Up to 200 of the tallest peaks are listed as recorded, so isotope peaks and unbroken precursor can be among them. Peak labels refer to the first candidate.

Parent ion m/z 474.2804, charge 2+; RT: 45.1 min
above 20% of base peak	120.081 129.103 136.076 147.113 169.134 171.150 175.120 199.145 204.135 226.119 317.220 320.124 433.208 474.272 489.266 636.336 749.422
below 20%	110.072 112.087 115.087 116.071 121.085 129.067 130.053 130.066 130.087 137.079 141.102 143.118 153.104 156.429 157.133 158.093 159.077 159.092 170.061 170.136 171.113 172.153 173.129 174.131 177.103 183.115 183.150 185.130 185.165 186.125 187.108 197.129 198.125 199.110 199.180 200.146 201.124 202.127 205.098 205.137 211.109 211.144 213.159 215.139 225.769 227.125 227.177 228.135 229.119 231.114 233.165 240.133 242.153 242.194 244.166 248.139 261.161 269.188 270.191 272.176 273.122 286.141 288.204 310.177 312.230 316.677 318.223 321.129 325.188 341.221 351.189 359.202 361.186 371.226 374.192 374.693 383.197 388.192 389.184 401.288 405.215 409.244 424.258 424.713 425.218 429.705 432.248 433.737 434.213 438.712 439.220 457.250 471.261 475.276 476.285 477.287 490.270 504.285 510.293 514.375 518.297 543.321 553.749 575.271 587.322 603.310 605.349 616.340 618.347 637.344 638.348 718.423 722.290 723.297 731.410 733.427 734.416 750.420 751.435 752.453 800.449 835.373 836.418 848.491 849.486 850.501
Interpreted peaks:
m/z 171.150: a2
m/z 199.145: b2
m/z 636.336: y6
m/z 749.422: y7
m/z 120.081: imm F
m/z 317.220: y3
m/z 204.135: y2
m/z 489.266: y5
m/z 129.103: y1-H2O
m/z 147.113: y1
m/z 433.208: IFGD internal
m/z 320.124: FGD internal
m/z 750.420: y7+i
m/z 130.087: y1-NH3
m/z 233.165: IF-CO internal
m/z 201.124: DL-CO internal
m/z 185.165: VI-CO internal
m/z 637.344: y6+i
m/z 261.161: IF internal
m/z 848.491: y8
m/z 143.118: LG-CO internal
m/z 186.125: y2-H2O
m/z 172.153: a2+i
m/z 286.141: GDL internal
m/z 229.119: DL internal
m/z 187.108: y2-NH3
m/z 432.248: y4
m/z 171.113: LG internal
m/z 318.223: y3+i
m/z 490.270: y5+i
m/z 213.159: VI internal
m/z 312.230: b3
m/z 434.213: IFGD internal+i
m/z 638.348: y6+2i
m/z 731.410: y7-H2O
m/z 205.098: FG internal
m/z 205.137: y2+i
m/z 200.146: b2+i
m/z 471.261: y5-H2O
m/z 321.129: FGD internal+i
m/z 121.085: imm F+i
m/z 177.103: FG-CO internal
Leading candidate: VVIFGDLGK
Match probability: 99%
Theoretical neutral mass: 946.5488 Da
Precursor mass error: -2.7 ppm
Share of listed intensity explained: 52%

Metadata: The material is from Triticum aestivum. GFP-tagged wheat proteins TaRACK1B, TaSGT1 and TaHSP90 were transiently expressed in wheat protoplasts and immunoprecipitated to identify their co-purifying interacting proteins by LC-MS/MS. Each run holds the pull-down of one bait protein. Sample conditions: material: protoplasts; genotype: transient expression of TaSGT1-GFP; treatment: bait TaSGT1-GFP; time: 16 h after transfection; extract: immunoprecipitation eluate. Cleaved with trypsin. Fragmentation was done with HCD.